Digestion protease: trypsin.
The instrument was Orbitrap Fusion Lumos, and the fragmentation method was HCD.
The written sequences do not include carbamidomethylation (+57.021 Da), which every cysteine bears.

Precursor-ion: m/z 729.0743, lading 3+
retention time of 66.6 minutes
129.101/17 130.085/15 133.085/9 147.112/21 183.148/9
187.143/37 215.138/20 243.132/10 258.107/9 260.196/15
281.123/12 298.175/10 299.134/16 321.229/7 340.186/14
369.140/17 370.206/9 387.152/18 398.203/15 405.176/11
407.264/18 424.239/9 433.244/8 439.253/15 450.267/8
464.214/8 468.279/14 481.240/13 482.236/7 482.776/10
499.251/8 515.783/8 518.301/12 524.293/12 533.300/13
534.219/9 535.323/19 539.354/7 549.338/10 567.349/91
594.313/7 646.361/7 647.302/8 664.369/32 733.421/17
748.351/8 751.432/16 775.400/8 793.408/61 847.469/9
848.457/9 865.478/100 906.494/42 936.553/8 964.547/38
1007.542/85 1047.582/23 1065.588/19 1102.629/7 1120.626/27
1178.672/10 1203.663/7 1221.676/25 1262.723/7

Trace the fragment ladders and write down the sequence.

The 3+ precursor at m/z 729.0743 corresponds to a neutral mass of 2184.201 Da.

y series, reading in from the C-terminus, initial value water plus a proton (19.018):
y1 147.112: +128.094 = K
y2 260.196: +113.084 = L/I
y3 407.264: +147.068 = F
y4 535.323: +128.059 = Q
y5 664.369: +129.046 = E
y6 793.408: +129.039 = E
y7 906.494: +113.086 = L/I
y8 1007.542: +101.048 = T
y9 1120.626: +113.084 = L/I
y10 1221.676: +101.050 = T
End of the y ladder to MH+: 963.53 = residues left unassigned

b ladder from the N-terminus, baseline proton = 1.007:
b 468.279: +467.272 = residues left unassigned
b 567.349: +99.070 = V
b 751.432: +184.083 = tentatively P + S, order unknown
b 865.478: +114.046 = N
b 964.547: +99.069 = V
b 1065.588: +101.041 = T
b 1178.672: +113.084 = L/I

Together the steps give (467.272 Da)V(184.083 Da)NVTLTLEEQFLK, with each open stretch written as its mass. Leu and Ile weigh the same, so both are written L.

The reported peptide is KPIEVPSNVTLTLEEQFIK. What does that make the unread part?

467.272 Da is KPIE, whose residues add up to 467.274.
184.083 Da is PS, whose residues add up to 184.085.
The whole peptide comes to 2184.204 Da, against 2184.201 measured.

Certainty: 99%
Ions assigned:
m/z 129.101: y1-H2O
m/z 130.085: y1-NH3
m/z 147.112: y1
m/z 187.143: TL-CO internal
m/z 215.138: TL internal
m/z 243.132: IE internal
m/z 258.107: EQ internal
m/z 260.196: y2
m/z 281.123: PSN-H2O internal
m/z 299.134: PSN internal
m/z 321.229: b3-H2O
m/z 340.186: PIE internal
m/z 369.140: EEQ-H2O internal
m/z 387.152: EEQ internal
m/z 398.203: VPSN internal
m/z 405.176: EQF internal
m/z 407.264: y3
m/z 424.239: b8-H2O++
m/z 433.244: b8++
m/z 439.253: PIEV internal
m/z 450.267: b4-H2O
m/z 468.279: b4
m/z 482.776: b9++
m/z 499.251: PSNVT internal
m/z 518.301: y4-NH3
m/z 524.293: b10-H2O++
m/z 533.300: b10++
m/z 534.219: EEQF internal
m/z 535.323: y4
m/z 539.354: a5
m/z 549.338: b5-H2O
m/z 567.349: b5
m/z 646.361: y5-H2O
m/z 664.369: y5
m/z 733.421: b7-H2O
m/z 751.432: b7
m/z 775.400: y6-H2O
m/z 793.408: y6
m/z 847.469: b8-H2O
m/z 848.457: b8-NH3
m/z 865.478: b8
m/z 906.494: y7
m/z 936.553: a9
m/z 964.547: b9
m/z 1007.542: y8
m/z 1047.582: b10-H2O
m/z 1065.588: b10
m/z 1102.629: y9-H2O
m/z 1120.626: y9
m/z 1178.672: b11
m/z 1203.663: y10-H2O
m/z 1221.676: y10